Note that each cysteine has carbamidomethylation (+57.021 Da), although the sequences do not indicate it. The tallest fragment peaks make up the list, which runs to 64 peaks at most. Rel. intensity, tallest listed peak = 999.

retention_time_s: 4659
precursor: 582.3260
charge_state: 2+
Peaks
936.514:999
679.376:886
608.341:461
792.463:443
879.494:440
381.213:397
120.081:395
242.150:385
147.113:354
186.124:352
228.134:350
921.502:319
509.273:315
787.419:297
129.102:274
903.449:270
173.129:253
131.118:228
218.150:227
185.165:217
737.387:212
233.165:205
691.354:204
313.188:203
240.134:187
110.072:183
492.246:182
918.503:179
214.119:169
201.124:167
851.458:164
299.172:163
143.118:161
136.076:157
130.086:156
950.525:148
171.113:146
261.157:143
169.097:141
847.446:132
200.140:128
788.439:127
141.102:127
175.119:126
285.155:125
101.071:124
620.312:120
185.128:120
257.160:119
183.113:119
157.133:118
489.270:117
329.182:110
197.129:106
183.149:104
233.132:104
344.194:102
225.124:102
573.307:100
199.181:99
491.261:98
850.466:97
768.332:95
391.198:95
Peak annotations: y1+ +K at 147.113 | y2+ +A at 218.150 | y3+ +Y at 381.213 | y4+ +Q at 509.273 | y5+ +V at 608.341 | y6+ +A at 679.376 | y7+ +L at 792.463 | y8+ +S at 879.494 | y9+ +G at 936.514 | b3+ +GGL at 228.134 | b4+ +G at 285.155 | y1-H2O+ at 129.102 | y1-NH3+ at 130.086 | y2-NH3+ at 201.124 | y4-H2O+ at 491.261 | y4-NH3+ at 492.246 | y9-H2O+ at 918.503 | a3+ at 200.140 | a4+ at 257.160 | int. GL-CO at 143.118 | int. LA-CO at 157.133 | int. GL at 171.113 | int. LA at 185.128 | int. AVQ at 299.172 | int. GSLA at 329.182 | int. VQY at 391.198 | immonium Q at 101.071 | immonium Y at 136.076
Sequence: GGLGSLAVQYAK (confidence 99%)
Mods: none; Elemental formula: C52H86N14O16; Calculated monoisotopic mass: 1162.6346 Da; Bonds covered: 9 of 11; Cleavage: one end was not made by the enzyme

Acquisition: Digest: trypsin. Dissociation method: HCD.